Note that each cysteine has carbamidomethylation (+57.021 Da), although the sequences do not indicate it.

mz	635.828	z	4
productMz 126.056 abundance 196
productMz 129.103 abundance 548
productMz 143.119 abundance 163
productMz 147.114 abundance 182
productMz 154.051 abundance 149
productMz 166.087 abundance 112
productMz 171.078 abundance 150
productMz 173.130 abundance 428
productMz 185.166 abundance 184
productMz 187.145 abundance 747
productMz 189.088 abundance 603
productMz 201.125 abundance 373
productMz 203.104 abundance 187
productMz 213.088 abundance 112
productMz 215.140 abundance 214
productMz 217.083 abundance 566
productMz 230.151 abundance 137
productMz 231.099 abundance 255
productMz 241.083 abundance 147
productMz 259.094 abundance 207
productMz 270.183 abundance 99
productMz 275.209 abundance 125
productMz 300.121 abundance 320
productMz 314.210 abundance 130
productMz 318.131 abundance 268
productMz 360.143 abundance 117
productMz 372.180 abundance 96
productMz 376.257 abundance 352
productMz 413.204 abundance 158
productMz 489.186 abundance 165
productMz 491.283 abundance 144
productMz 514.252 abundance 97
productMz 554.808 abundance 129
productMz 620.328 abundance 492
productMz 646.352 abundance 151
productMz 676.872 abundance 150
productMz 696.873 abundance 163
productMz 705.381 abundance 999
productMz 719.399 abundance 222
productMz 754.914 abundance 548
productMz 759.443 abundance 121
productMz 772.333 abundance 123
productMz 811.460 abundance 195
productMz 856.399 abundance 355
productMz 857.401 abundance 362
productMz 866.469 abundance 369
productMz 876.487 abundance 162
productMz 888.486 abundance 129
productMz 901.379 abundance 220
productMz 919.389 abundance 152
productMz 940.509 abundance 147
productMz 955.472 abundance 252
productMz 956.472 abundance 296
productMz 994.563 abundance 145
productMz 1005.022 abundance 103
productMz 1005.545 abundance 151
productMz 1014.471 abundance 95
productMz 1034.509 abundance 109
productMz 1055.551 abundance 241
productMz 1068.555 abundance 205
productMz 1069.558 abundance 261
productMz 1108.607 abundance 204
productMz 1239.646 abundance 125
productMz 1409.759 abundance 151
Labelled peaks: 147.114 [y_1 +K]; 275.209 [y_2 +K]; 376.257 [y_3 +T]; 491.283 [y_4 +D]; 620.328 [y_5 +E]; 719.399 [y_6 +V]; 866.469 [y_7 +F]; 994.563 [y_8 +K]; 1108.607 [y_9 +N]; 554.808 [y_9^2]; 1239.646 [y_10 +M]; 676.872 [y_11^2 +L]; 1409.759 [y_12 +G]; 705.381 [y_12^2]; 754.914 [y_13^2 +V]; 811.460 [y_14^2 +L]; 940.509 [y_16^2 +EE]; 1005.022 [y_17^2 +E]; 1055.551 [y_18^2 +T]; 217.083 [b_2 +SE]; 318.131 [b_3 +T]; 919.389 [b_8]; 129.103 [y_1-18]; 696.873 [y_12-17^2]; 300.121 [b_3-18]; 413.204 [b_4-18]; 514.252 [b_5-18]; 772.333 [b_7-18]; 901.379 [b_8-18]; 1014.471 [b_9-18]; 189.088 [a_2]; 187.145 [TI-28 internal]; 203.104 [ET-28 internal]; 213.088 [ET-18 internal]; 215.140 [TI internal]; 230.151 [TK internal]; 231.099 [ET internal]; 241.083 [EE-18 internal]; 259.094 [EE internal]; 270.183 [LVG internal]; 360.143 [TEE internal]; 372.180 [EEL internal]; 489.186 [TEEE internal]
Match: SETITEEELVGLMNKFVEDTKK
Probability correct: 0.99
PTMs: none
Formula: C110H182N26O40S
Theoretical neutral mass: 2539.2727 Da
Backbone bonds with an ion: 19 of 21
Protein match: Carbonyl reductase [NADPH] 1 (CBR1, P16152)
Species: Homo sapiens
Observed mass: 2539.283 Da
Residues whose order the peaks leave open: S1-E2

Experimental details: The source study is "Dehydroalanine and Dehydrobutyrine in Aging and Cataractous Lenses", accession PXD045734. The sample is from Homo sapiens. Recorded for this sample: material: lens fiber cells; extract: urea-insoluble fraction. The proteins were cleaved with trypsin. Acquisition: HCD on Q Exactive.